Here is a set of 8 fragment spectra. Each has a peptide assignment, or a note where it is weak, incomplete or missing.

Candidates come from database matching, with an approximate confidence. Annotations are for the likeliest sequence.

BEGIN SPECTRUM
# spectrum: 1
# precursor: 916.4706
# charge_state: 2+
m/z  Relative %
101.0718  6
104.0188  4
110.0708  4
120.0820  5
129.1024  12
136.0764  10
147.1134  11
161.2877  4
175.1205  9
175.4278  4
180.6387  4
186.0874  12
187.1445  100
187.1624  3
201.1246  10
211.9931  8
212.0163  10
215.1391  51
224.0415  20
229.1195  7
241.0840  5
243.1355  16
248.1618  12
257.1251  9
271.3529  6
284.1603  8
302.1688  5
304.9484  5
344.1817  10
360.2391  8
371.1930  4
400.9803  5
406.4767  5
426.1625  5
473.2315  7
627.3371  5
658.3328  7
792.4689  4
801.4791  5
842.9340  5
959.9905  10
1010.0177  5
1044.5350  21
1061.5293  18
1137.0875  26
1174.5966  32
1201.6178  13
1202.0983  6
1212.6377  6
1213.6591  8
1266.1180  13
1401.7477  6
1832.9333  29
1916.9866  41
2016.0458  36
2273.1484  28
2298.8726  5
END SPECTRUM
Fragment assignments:
  101.0718 imm. Q
  175.1205 y1
  284.1603 b3-H2O
  302.1688 b3
  360.2391 y3
  658.3328 b6
  1061.5293 y9
  1174.5966 y10
  1401.7477 y12
First choice: STIEQVLEETNIDGKR
Certainty: 90%
Chemical formula: C76H130N22O30 | Theoretical neutral mass: 1830.9323 Da | Precursor mass error: -3.1 ppm | Share of listed intensity explained: 13% | Cleavages seen: 6 of 15 | Species: Bacillus subtilis

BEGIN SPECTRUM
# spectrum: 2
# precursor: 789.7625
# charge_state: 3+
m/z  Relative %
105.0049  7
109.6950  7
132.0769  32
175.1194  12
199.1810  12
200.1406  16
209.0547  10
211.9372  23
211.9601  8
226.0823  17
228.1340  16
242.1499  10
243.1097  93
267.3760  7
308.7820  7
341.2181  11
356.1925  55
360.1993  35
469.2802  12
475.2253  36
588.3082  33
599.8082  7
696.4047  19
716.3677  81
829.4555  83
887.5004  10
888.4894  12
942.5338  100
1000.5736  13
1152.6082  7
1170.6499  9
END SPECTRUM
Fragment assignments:
  175.1194 y1
  200.1406 internal LN-CO
  226.0823 b2-NH3
  228.1340 internal LN
  242.1499 internal QI
  243.1097 b2
  341.2181 internal ILN
  356.1925 b3
  360.1993 y3
  469.2802 b4
  475.2253 y4
  588.3082 y5
  696.4047 b6
  716.3677 y6
  829.4555 y7
  942.5338 y8
First choice: NQILNLTTDNANILLQIDNAR
Certainty: 99%
Chemical formula: C100H171N31O35 | Theoretical neutral mass: 2366.2554 Da | Precursor mass error: +4.3 ppm | Share of listed intensity explained: 79% | Cleavages seen: 11 of 20 | Species: Homo sapiens

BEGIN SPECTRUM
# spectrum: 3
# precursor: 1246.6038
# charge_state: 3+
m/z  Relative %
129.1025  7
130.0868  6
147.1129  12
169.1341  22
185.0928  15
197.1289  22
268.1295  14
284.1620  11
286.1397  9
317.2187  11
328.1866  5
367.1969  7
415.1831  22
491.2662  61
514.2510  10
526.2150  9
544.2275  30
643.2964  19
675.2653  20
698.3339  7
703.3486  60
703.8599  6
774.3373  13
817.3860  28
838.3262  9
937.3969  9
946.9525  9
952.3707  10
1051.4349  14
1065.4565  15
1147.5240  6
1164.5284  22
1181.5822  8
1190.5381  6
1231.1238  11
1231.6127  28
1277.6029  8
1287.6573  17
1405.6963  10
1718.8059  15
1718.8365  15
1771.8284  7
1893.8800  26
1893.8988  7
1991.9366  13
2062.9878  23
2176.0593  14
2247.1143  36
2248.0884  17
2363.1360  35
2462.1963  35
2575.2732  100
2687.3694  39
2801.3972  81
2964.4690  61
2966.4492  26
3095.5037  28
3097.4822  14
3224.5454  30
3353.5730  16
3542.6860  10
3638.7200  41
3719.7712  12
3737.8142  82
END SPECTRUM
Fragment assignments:
  129.1025 y1-H2O
  130.0868 y1-NH3
  147.1129 y1
  169.1341 a2
  185.0928 internal PS
  197.1289 b2
  268.1295 internal PST-H2O
  284.1620 b3
  286.1397 internal PST
  317.2187 y3
  328.1866 internal IVD
  367.1969 b4-H2O
  415.1831 internal PSTE
  491.2662 y4
  514.2510 b5
  544.2275 internal PSTEE
  643.2964 b6
  675.2653 internal PSTEEM
  703.3486 y6
  774.3373 b7
  817.3860 y7
  937.3969 b8
  946.9525 y15 2+
  1051.4349 b9
  1164.5284 b10
  1181.5822 y20 2+
  1231.1238 y21 2+
  1231.6127 y10-H2O
  1277.6029 b11
  1287.6573 y22 2+
  1405.6963 y11
  1718.8365 y14
  1991.9366 y16
  2062.9878 y17
  2176.0593 y18
  2247.1143 y19
  2687.3694 y23
  2801.3972 y24
  2964.4690 y25
  3095.5037 y26
  3224.5454 y27
  3353.5730 y28
  3638.7200 y31
  3737.8142 precursor
First choice: VPSTEEMYNIIVDALAVC[+71.0371]PTDRFWVNPDC[+71.0371]GLK
Certainty: 90%
Species: Bacillus subtilis

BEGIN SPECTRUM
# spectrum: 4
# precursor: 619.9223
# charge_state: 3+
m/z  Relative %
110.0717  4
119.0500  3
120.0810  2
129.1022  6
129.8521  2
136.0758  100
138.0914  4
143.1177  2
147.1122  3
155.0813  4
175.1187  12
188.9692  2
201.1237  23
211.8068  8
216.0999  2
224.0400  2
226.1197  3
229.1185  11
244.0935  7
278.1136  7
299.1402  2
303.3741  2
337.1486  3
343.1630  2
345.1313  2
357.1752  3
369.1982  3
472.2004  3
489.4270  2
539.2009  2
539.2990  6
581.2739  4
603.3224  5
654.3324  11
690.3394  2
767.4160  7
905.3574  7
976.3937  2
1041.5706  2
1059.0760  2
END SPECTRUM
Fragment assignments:
  110.0717 imm. H
  136.0758 imm. Y
  155.0813 internal GP
  175.1187 y1
  226.1197 internal GPA
  278.1136 b3
  369.1982 y3
  581.2739 y5-CH4SO
  905.3574 y7
  976.3937 y8
First choice: GGYYSEGPAAEMEM[+15.9949]GHR
Certainty: 45%
Alternatives: GGYYSEGPAAEM[+15.9949]EMGHR (40%)
The site of the modification is ambiguous.
Species: Bacillus subtilis

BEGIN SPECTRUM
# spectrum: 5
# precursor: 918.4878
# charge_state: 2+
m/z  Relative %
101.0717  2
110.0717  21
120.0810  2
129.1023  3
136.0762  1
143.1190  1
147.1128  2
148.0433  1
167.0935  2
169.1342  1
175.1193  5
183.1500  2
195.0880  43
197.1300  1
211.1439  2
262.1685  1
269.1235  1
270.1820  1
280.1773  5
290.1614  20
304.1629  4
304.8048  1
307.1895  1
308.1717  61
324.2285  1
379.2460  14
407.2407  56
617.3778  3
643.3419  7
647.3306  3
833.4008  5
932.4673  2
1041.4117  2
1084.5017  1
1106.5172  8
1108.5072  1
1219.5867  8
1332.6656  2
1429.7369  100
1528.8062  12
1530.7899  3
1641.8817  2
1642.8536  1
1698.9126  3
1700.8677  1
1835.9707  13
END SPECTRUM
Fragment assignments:
  110.0717 imm. H
  167.0935 a2
  169.1342 internal VP-CO
  175.1193 y1
  183.1500 internal PI-CO
  195.0880 b2
  197.1300 internal VP
  211.1439 internal PI
  270.1820 internal GIV
  280.1773 a3
  290.1614 b3-H2O
  304.1629 y2
  308.1717 b3
  324.2285 internal PII
  379.2460 a4
  407.2407 b4
  617.3778 b6
  647.3306 y5
  833.4008 y7
  932.4673 y8
  1106.5172 y9
  1429.7369 y12
  1528.8062 y13
  1641.8817 y14
  1698.9126 y15
  1835.9707 precursor
First choice: HGIVPIIC[+71.0371]VGETLEER
Certainty: 90%
Species: Bacillus subtilis

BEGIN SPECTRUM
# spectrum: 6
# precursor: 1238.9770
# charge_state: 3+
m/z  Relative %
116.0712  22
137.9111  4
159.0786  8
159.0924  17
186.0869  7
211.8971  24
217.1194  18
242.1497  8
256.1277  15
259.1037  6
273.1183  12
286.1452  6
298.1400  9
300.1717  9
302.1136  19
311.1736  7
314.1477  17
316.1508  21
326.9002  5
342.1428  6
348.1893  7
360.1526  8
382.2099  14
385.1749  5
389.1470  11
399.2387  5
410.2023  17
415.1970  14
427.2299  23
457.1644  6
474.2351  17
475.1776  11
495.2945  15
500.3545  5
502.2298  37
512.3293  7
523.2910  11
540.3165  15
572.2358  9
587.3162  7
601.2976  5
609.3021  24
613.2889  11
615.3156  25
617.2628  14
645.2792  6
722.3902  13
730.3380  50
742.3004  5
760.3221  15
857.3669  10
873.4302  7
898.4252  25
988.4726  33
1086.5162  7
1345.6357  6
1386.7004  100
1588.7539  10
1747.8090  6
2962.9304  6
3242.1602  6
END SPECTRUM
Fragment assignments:
  217.1194 y2-NH3
  242.1497 b3
  314.1477 internal GANA
  348.1893 y3
  399.2387 a5
  410.2023 b5-NH3
  427.2299 b5
  523.2910 b6-NH3
  540.3165 b6
  609.3021 y6
  722.3902 y7
  1386.7004 y12
First choice: LGANAILGVSMAC[+71.0371]ARAAADFLQIPLYQYLGGFNSK
Certainty: 60%
Alternatives: something else (40%)

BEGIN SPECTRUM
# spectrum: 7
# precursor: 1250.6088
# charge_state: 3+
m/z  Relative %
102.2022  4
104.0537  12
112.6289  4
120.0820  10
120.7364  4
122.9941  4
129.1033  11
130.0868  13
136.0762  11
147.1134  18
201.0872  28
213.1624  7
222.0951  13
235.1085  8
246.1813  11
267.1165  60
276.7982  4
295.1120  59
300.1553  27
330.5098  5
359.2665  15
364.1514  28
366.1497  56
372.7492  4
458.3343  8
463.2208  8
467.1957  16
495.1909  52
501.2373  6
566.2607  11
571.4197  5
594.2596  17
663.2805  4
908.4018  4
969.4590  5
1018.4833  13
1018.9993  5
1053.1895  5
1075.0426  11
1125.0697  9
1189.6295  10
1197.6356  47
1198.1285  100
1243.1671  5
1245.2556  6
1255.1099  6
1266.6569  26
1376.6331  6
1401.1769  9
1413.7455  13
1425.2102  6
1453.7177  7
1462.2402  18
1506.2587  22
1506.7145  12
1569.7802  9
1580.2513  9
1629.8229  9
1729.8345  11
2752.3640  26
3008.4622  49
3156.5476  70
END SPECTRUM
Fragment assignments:
  104.0537 imm. M
  120.0820 imm. F
  129.1033 y1-H2O
  130.0868 y1-NH3
  136.0762 imm. Y
  147.1134 y1
  201.0872 internal AE
  213.1624 internal LV
  235.1085 internal YA
  246.1813 y2
  267.1165 a2
  295.1120 b2
  300.1553 internal AEV
  359.2665 y3
  364.1514 internal YAE
  366.1497 b3
  458.3343 y4
  463.2208 internal YAEV
  467.1957 a4
  495.1909 b4
  571.4197 y5
  594.2596 b5
  1197.6356 y20 2+
  1198.1285 y20 2+ iso1
  1413.7455 y12
  1569.7802 y27-H2O 2+
  2752.3640 y23
  3156.5476 y27
First choice: MYAEVFSGLNEDPKEHFQTIFGENHEELVLVK
Certainty: 90%
Chemical formula: C170H253N41O53S | Theoretical neutral mass: 3748.8083 Da | Precursor mass error: -1.0 ppm | Share of listed intensity explained: 70% | Cleavages seen: 12 of 31 | Species: Bacillus subtilis

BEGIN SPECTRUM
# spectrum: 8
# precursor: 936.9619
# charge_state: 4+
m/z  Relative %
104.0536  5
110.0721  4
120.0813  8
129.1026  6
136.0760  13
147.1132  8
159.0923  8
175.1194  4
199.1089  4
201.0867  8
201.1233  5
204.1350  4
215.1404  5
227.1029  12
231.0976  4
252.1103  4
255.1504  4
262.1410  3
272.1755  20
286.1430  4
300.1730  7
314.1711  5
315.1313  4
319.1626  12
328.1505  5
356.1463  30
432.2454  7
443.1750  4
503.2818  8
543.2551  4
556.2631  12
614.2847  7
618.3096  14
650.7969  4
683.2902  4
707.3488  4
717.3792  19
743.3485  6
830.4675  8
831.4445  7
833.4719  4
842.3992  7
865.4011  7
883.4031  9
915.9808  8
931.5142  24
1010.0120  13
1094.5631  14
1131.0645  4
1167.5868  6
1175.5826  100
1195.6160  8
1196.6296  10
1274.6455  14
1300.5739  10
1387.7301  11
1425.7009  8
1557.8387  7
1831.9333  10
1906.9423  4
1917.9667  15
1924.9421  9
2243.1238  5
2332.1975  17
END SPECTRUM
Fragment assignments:
  120.0813 imm. F
  129.1026 y1-H2O
  147.1132 y1
  159.0923 imm. W
  201.0867 internal AE
  201.1233 internal VT
  204.1350 y2
  215.1404 internal LT
  231.0976 internal TE
  272.1755 a2
  300.1730 b2
  314.1711 internal IAE
  315.1313 internal NAE
  432.2454 y4
  614.2847 b5
  743.3485 b6
  842.3992 b7
  915.9808 y19 2+
  1010.0120 y21 2+
  1131.0645 y23 2+
  1175.5826 y12
  1274.6455 y13
  1300.5739 b11
  1387.7301 y14
  1557.8387 y16
  1917.9667 y20
  2243.1238 y23-H2O
  2332.1975 y24
First choice: WINAEEVTENNIAELTSGTDGIIVPGGFGDRGVEGK
Certainty: 90%
Chemical formula: C162H254N44O58 | Theoretical neutral mass: 3743.8279 Da | Precursor mass error: -2.5 ppm | Share of listed intensity explained: 51% | Cleavages seen: 17 of 35 | Species: Bacillus subtilis

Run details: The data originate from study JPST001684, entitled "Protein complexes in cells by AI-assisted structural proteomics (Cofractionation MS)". The sample was obtained from Bacillus subtilis subsp. subtilis str. 168. The proteins were cleaved with trypsin. Which instrument? Q Exactive.